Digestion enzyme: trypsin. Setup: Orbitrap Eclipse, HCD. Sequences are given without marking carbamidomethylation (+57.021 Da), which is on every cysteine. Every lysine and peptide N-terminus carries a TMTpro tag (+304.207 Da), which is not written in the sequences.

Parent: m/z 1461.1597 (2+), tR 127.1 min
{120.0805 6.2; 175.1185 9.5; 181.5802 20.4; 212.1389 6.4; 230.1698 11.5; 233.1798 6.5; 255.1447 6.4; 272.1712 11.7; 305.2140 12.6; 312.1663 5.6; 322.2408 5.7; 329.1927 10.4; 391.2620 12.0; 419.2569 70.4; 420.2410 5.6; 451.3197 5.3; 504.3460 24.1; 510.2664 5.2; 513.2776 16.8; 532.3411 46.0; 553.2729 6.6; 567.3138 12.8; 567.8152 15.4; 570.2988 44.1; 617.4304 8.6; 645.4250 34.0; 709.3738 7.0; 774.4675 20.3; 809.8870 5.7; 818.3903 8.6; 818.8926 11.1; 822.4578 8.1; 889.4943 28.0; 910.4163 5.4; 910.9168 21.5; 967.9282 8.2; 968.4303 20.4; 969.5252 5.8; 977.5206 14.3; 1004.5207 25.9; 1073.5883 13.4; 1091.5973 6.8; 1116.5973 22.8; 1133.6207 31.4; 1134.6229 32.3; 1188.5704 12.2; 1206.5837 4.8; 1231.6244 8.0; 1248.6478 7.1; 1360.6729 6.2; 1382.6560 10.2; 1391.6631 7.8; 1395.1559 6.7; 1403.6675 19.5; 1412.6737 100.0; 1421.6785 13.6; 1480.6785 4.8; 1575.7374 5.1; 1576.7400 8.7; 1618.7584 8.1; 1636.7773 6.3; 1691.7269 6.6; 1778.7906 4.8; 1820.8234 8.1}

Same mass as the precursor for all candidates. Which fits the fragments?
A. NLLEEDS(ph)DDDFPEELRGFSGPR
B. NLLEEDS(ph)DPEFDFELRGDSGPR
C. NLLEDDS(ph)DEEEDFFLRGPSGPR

Answer: C

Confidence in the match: 99%
Peak assignments:
y1: 175.1185
y2: 272.1712
y3: 329.1927
y5: 513.2776
y6: 570.2988
y10: 1133.6207
y11: 1248.6478
y14++: 818.3903
b1: 419.2569
b2: 532.3411
b3: 645.4250
b4: 774.4675
b5: 889.4943
b6: 1004.5207
y2-NH3: 255.1447
y3-NH3: 312.1663
y6-NH3: 553.2729
y7-NH3: 709.3738
y8-NH3: 822.4578
y9-NH3: 969.5252
y10-NH3: 1116.5973
y11-NH3: 1231.6244
y12-NH3: 1360.6729
y14-NH3: 1618.7584
y16-H3PO4++: 910.4163
y17-H3PO4++: 967.9282
b8-H3PO4: 1188.5704
a1: 391.2620
a2: 504.3460
a3: 617.4304
imm(F): 120.0805
tag ion: 305.2140
y14++ M+1: 818.8926
y10 M+1: 1134.6229